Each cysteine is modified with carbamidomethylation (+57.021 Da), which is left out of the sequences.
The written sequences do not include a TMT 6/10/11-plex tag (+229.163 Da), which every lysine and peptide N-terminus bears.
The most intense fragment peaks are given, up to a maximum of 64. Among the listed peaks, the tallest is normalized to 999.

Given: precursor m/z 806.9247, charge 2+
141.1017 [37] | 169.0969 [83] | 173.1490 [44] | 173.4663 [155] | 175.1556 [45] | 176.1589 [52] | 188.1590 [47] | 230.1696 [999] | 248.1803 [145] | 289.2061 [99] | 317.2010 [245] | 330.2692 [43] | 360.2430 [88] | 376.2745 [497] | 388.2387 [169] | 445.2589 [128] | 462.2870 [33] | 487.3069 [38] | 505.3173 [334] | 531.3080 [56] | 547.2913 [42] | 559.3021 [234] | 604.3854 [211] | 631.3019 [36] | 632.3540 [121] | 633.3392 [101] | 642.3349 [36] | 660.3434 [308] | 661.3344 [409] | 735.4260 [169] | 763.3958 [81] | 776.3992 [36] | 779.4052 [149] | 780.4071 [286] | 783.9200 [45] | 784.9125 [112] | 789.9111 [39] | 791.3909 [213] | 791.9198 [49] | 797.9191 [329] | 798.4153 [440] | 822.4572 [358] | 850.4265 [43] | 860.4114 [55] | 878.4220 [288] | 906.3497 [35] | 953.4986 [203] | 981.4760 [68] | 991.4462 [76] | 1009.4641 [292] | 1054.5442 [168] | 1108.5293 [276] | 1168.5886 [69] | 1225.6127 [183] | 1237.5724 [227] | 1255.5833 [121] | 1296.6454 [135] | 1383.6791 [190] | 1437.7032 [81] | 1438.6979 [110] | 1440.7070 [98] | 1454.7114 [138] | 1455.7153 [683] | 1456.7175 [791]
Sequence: SAGNTMSMVEK - firm, 99%
Mods: only the fixed ones
Molecular formula: C61[13C]8H119N15[15N]2O22S2
Bond coverage: 10 of 10
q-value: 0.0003
Protein's organism: Chaetomium thermophilum
Order taken from the database: none
Peak assignments: 376.2745 [y1 +K], 505.3173 [y2 +E], 604.3854 [y3 +V], 735.4260 [y4 +M], 822.4572 [y5 +S], 953.4986 [y6 +M], 1054.5442 [y7 +T], 1168.5886 [y8 +N], 1225.6127 [y9 +G], 1296.6454 [y10 +A], 317.2010 [b1 +S], 388.2387 [b2 +A], 445.2589 [b3 +G], 559.3021 [b4 +N], 660.3434 [b5 +T], 791.3909 [b6 +M], 878.4220 [b7 +S], 1009.4641 [b8 +M], 1108.5293 [b9 +V], 1237.5724 [b10 +E], 487.3069 [y2-18], 642.3349 [b5-18], 860.4114 [b7-18], 991.4462 [b8-18], 289.2061 [a1], 360.2430 [a2], 531.3080 [a4], 632.3540 [a5], 763.3958 [a6], 850.4265 [a7], 797.9191 [precursor-18(2+)], 798.4153 [precursor-17(2+)], 230.1696 [whole tag]

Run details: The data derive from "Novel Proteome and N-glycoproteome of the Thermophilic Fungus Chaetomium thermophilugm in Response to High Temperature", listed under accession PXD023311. Taxonomy: Thermochaetoides thermophila. Protease used: trypsin. Precursors were fragmented using HCD; instrument: Q Exactive Plus.